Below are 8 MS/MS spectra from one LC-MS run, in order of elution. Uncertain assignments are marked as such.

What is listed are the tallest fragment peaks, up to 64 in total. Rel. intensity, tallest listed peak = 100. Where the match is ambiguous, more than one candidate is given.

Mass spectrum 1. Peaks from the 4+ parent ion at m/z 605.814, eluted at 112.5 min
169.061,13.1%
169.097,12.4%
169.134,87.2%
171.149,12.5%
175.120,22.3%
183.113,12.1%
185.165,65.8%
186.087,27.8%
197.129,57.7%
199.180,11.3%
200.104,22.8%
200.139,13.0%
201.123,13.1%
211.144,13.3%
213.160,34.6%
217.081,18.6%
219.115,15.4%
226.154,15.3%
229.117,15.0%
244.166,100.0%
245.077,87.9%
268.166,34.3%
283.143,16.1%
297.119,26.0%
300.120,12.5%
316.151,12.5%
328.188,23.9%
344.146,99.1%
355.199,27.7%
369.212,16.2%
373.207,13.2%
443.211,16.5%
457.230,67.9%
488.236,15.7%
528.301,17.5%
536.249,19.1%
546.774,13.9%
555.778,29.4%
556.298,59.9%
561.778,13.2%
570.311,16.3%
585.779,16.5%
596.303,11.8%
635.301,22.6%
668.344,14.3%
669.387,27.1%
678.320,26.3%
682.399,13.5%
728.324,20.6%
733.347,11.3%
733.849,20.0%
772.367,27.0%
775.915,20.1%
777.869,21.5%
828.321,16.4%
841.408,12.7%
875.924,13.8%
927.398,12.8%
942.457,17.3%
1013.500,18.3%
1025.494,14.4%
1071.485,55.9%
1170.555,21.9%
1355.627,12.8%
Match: LVDEVIPVAQGQVGNQHFDEPK via the M+1 peak [almost certain, 99%]
Residues whose order the peaks leave open: L1-V2, P7-V8, A9-Q10, G11-Q12, G14-Q16, P21-K22
Peak identities: 244.166 (y(2)); 373.207 (y(3)); 488.236 (y(4)); 635.301 (y(5)); 772.367 (y(6)); 1071.485 (y(9)); 536.249 (y(9)^2); 1170.555 (y(10)); 585.779 (y(10)^2); 1355.627 (y(12)); 678.320 (y(12)^2); 777.869 (y(14)^2); 875.924 (y(16)^2); 213.160 (b(2)); 328.188 (b(3)); 457.230 (b(4)); 556.298 (b(5)); 669.387 (b(6)); 226.154 (y(2)-18); 355.199 (y(3)-18); 733.347 (y(13)-18^2); 185.165 (a(2)); 528.301 (a(5)); 169.134 (int. PV-28); 186.087 (int. QG); 197.129 (int. PV); 200.104 (int. AQ); 201.123 (int. EV-28); 211.144 (int. IP); 217.081 (int. DE-28); 229.117 (int. EV); 245.077 (int. DE); 268.166 (int. PVA); 344.146 (int. VDE); 443.211 (int. VDEV); 733.849 (y(13)-18^2 isotope)

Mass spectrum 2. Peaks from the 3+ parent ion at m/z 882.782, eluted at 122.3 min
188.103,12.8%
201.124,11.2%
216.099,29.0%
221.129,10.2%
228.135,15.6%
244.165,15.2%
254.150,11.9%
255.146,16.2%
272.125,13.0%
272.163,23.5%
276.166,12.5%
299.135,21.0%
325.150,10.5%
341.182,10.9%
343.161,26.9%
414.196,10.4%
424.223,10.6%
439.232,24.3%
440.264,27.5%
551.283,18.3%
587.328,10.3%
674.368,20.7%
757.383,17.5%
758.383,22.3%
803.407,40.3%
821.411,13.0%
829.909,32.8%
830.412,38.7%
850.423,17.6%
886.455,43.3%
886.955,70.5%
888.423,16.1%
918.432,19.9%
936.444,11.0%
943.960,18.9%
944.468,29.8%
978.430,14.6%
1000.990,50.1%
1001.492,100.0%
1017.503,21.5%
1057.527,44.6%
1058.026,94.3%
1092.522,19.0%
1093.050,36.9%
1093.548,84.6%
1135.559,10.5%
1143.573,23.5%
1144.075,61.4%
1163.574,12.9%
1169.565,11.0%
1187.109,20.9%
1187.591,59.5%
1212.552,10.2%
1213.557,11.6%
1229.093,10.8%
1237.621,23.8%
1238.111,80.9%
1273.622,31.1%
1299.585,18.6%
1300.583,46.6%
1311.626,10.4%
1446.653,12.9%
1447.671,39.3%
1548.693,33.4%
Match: VATSTAINDIGGREEIVDESFPAPR via the M+2 peak [highly likely, 85%] / VATSTAIN(deam)DIGGREEIVDESFPAPR via the M+1 peak [less likely, 15%]
The extra dalton could be deamidation or an isotope peak.
Residues whose order the peaks leave open: V1-A2, G11-I16, P22-R25
Peak identities (best match): 440.264 (y(4)); 587.328 (y(5)); 674.368 (y(6)); 803.407 (y(7)); 918.432 (y(8)); 1017.503 (y(9)); 829.909 (y(15)^2); 886.455 (y(16)^2); 943.960 (y(17)^2); 1000.990 (y(18)^2); 1057.527 (y(19)^2); 1093.050 (y(20)^2); 1143.573 (y(21)^2); 1187.109 (y(22)^2); 1237.621 (y(23)^2); 272.163 (b(3)); 255.146 (y(2)-17); 821.411 (y(15)-17^2); 1229.093 (y(23)-17^2); 254.150 (b(3)-18); 341.182 (b(4)-18); 244.165 (a(3)); 228.135 (int. IGG); 343.161 (int. IND); 414.196 (int. AIND); 830.412 (y(15)^2 isotope); 886.955 (y(16)^2 isotope); 944.468 (y(17)^2 isotope); 1001.492 (y(18)^2 isotope); 1058.026 (y(19)^2 isotope); 1093.548 (y(20)^2 isotope); 1144.075 (y(21)^2 isotope)

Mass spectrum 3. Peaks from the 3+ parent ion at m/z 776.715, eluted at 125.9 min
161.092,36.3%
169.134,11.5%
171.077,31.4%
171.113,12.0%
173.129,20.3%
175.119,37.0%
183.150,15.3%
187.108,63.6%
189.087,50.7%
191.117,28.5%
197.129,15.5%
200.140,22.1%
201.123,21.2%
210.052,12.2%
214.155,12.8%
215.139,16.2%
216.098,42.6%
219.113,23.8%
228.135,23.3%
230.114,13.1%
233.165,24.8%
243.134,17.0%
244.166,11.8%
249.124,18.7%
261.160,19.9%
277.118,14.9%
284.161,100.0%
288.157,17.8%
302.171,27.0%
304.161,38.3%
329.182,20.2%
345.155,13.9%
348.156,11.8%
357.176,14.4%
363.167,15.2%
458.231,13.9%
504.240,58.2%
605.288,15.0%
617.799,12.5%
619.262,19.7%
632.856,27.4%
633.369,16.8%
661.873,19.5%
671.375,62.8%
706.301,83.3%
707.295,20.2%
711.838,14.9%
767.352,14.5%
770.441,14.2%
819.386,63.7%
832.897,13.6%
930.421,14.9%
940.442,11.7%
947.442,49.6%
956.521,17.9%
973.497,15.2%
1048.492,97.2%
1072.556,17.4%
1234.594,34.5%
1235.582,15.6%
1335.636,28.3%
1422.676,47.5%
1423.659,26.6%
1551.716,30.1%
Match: TSLFTNLESTK(cm)TQLSDAEER [more likely than not, 75%]
Peak identities: 175.119 (y(1)); 304.161 (y(2)); 504.240 (y(4)); 619.262 (y(5)); 706.301 (y(6)); 819.386 (y(7)); 947.442 (y(8)); 1048.492 (y(9)); 1234.594 (y(10)); 617.799 (y(10)^2); 1335.636 (y(11)); 1422.676 (y(12)); 711.838 (y(12)^2); 1551.716 (y(13)); 832.897 (y(14)^2); 940.442 (y(16)^2); 189.087 (b(2)); 302.171 (b(3)); 930.421 (y(8)-17); 767.352 (y(13)-18^2); 171.077 (b(2)-18); 284.161 (b(3)-18); 161.092 (a(2)); 173.129 (int. SL-28); 200.140 (int. NL-28); 201.123 (int. SL); 215.139 (int. LE-28); 216.098 (int. TN); 228.135 (int. NL); 230.114 (int. TQ); 233.165 (int. LF-28); 243.134 (int. LE); 249.124 (int. FT); 261.160 (int. LF); 288.157 (int. TK(cm)); 329.182 (int. TNL); 345.155 (int. FTN-18); 357.176 (int. NLE); 363.167 (int. FTN)

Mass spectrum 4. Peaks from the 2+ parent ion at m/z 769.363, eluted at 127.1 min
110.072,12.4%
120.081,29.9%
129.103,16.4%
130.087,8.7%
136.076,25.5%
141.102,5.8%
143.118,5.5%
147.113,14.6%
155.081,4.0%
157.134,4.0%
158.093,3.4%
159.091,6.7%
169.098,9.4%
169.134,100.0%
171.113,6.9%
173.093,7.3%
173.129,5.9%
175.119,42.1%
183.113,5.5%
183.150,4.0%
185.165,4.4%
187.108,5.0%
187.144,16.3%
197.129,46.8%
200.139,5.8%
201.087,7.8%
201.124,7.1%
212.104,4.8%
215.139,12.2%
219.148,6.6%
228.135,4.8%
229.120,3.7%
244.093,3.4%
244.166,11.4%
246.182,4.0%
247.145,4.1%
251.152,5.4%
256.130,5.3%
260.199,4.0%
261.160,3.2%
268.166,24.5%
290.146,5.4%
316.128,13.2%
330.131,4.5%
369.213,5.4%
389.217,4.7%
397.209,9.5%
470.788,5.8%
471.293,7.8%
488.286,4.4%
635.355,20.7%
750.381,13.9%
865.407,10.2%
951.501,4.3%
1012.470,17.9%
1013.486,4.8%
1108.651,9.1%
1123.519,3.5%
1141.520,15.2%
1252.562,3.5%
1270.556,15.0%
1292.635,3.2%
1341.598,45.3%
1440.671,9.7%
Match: PVAEEFDDFVVDR [almost certain, 99%]
Residues whose order the peaks leave open: none
Peak identities: 175.119 (y(1)); 290.146 (y(2)); 389.217 (y(3)); 488.286 (y(4)); 635.355 (y(5)); 750.381 (y(6)); 865.407 (y(7)); 1012.470 (y(8)); 1141.520 (y(9)); 1270.556 (y(10)); 1341.598 (y(11)); 1440.671 (y(12)); 197.129 (b(2)); 268.166 (b(3)); 397.209 (b(4)); 158.093 (y(1)-17); 1123.519 (y(9)-18); 1252.562 (y(10)-18); 169.134 (a(2)); 369.213 (a(4)); 143.118 (int. VA-28); 171.113 (int. VA); 173.093 (int. AE-28); 201.087 (int. AE); 219.148 (int. FV-28); 247.145 (int. FV); 330.131 (int. AEE); 120.081 (imm F)

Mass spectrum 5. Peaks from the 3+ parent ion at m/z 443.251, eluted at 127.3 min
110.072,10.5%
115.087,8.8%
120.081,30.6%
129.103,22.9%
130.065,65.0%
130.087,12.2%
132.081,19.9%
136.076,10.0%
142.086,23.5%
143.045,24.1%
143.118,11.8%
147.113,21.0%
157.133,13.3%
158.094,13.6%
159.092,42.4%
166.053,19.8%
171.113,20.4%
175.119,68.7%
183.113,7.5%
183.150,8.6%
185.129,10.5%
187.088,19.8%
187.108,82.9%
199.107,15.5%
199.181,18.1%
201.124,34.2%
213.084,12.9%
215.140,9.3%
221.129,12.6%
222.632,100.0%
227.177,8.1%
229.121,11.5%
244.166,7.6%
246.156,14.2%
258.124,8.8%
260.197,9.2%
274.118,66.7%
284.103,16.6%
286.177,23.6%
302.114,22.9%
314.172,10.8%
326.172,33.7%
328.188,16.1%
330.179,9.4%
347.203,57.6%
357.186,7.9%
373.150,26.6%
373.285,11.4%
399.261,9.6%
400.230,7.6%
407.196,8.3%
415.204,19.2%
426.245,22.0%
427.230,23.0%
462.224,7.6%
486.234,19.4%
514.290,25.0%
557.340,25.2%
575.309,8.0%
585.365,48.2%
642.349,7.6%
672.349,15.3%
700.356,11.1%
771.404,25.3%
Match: VK(cm)LDWALPTAR [more likely than not, 75%]
Peak identities: 175.119 (y(1)); 246.156 (y(2)); 347.203 (y(3)); 222.632 (y(4)^2); 557.340 (y(5)); 286.177 (b(2)); 399.261 (b(3)); 514.290 (b(4)); 771.404 (b(6)); 158.094 (y(1)-17); 330.179 (y(3)-17); 426.245 (y(4)-18); 427.230 (y(4)-17); 373.150 (int. DWA); 486.234 (int. LDWA); 159.092 (imm W)

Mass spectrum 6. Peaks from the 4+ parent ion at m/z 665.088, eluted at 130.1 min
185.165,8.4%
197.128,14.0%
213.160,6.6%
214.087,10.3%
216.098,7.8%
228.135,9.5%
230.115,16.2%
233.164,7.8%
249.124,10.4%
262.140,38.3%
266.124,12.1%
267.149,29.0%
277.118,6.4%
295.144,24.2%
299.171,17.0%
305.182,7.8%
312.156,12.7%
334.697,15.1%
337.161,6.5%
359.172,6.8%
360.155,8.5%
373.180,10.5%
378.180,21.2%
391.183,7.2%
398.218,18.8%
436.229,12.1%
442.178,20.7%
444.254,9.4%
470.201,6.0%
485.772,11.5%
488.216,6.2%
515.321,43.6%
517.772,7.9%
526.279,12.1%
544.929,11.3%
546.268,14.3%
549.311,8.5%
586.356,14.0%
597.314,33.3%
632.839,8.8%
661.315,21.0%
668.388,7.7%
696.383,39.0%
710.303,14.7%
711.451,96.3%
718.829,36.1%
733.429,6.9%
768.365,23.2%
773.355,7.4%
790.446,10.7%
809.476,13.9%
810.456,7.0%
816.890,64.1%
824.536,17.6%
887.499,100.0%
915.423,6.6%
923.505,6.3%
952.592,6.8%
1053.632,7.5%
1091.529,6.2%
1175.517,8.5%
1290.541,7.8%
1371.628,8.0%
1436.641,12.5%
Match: FLHQAVLNTPVDTEIRMNWEDK via the M+1 peak [almost certain, 99%]
Residues whose order the peaks leave open: F1-H3, T13-E14, I15-W19, D21-K22
Peak identities: 262.140 (y(2)); 391.183 (y(3)); 1091.529 (y(8)); 546.268 (y(8)^2); 661.315 (y(10)^2); 1436.641 (y(11)); 718.829 (y(11)^2); 768.365 (y(12)^2); 816.890 (y(13)^2); 544.929 (y(13)^3); 398.218 (b(3)); 526.279 (b(4)); 597.314 (b(5)); 696.383 (b(6)); 809.476 (b(7)); 923.505 (b(8)); 915.423 (y(15)-18^2); 233.164 (a(2)); 668.388 (a(6)); 299.171 (int. QAV); 312.156 (int. PVD); 337.161 (int. HQA); 436.229 (int. HQAV)

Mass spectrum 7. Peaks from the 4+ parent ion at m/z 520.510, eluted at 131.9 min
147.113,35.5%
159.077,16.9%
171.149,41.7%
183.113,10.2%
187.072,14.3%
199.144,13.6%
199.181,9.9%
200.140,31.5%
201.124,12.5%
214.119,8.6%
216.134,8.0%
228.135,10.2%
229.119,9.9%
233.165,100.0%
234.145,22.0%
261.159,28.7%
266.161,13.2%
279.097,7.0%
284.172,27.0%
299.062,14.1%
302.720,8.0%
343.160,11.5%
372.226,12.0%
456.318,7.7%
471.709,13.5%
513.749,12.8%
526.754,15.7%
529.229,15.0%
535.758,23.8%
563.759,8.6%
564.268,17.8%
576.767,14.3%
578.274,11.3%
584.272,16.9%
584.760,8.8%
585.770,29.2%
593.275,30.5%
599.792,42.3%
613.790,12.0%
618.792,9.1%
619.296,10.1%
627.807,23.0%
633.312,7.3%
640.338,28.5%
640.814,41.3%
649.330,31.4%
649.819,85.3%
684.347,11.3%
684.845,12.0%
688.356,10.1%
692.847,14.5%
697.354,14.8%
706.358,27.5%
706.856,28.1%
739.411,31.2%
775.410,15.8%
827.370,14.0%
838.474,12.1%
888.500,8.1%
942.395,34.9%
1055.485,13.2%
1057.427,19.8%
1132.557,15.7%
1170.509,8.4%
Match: ADN(deam)GYRTAYDLVVDQIHK [more likely than not, 70%]
Peak identities: 147.113 (y(1)); 284.172 (y(2)); 640.338 (y(5)); 214.119 (y(5)^3); 739.411 (y(6)); 838.474 (y(7)); 187.072 (b(2)); 266.161 (y(2)-18); 159.077 (a(2))

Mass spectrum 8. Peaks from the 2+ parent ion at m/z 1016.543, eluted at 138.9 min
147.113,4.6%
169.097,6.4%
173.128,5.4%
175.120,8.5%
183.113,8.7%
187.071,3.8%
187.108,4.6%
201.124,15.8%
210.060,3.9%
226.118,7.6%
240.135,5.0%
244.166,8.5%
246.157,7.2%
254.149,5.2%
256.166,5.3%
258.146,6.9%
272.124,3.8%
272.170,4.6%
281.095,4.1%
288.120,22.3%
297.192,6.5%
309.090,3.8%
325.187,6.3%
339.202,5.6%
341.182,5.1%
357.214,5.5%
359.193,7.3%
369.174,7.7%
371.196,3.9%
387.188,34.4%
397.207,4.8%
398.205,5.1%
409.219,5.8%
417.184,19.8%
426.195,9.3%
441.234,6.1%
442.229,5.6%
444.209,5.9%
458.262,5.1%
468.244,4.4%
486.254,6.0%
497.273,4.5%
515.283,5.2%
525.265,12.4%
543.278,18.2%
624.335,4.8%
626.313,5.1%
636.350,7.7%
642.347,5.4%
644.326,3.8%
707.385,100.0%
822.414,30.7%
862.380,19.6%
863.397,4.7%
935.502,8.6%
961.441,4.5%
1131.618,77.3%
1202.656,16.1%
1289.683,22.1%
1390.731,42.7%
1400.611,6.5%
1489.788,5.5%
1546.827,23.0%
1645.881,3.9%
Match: VTADVGVTSAPVIN(deam)AAGVFSR [almost certain, 99%]
Residues whose order the peaks leave open: V1-T2, A3-D4, P11-V12, A16-V18, F19-S20
Peak identities: 175.120 (y(1)); 409.219 (y(3)); 636.350 (y(6)); 707.385 (y(7)); 822.414 (y(8)); 935.502 (y(9)); 1131.618 (y(11)); 1202.656 (y(12)); 1289.683 (y(13)); 1390.731 (y(14)); 1489.788 (y(15)); 1546.827 (y(16)); 1645.881 (y(17)); 201.124 (b(2)); 387.188 (b(4)); 486.254 (b(5)); 543.278 (b(6)); 642.347 (b(7)); 183.113 (b(2)-18); 254.149 (b(3)-18); 369.174 (b(4)-18); 468.244 (b(5)-18); 525.265 (b(6)-18); 624.335 (b(7)-18); 173.128 (a(2)); 244.166 (a(3)); 359.193 (a(4)); 458.262 (a(5)); 515.283 (a(6)); 169.097 (int. AP); 187.071 (int. AD); 240.135 (int. GVT-18); 256.166 (int. VGV); 258.146 (int. GVT); 272.124 (int. DVG); 288.120 (int. TAD); 357.214 (int. VGVT); 371.196 (int. DVGV)

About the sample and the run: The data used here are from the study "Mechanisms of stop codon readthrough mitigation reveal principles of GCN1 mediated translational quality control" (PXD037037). Species listed for the study: Caenorhabditis elegans and Homo sapiens. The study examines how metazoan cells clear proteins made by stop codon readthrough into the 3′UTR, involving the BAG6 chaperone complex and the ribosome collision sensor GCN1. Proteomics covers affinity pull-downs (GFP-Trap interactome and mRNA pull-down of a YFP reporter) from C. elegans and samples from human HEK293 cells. Enzyme used for proteolysis: trypsin. Fragmentation: HCD; instrument: Q Exactive HF.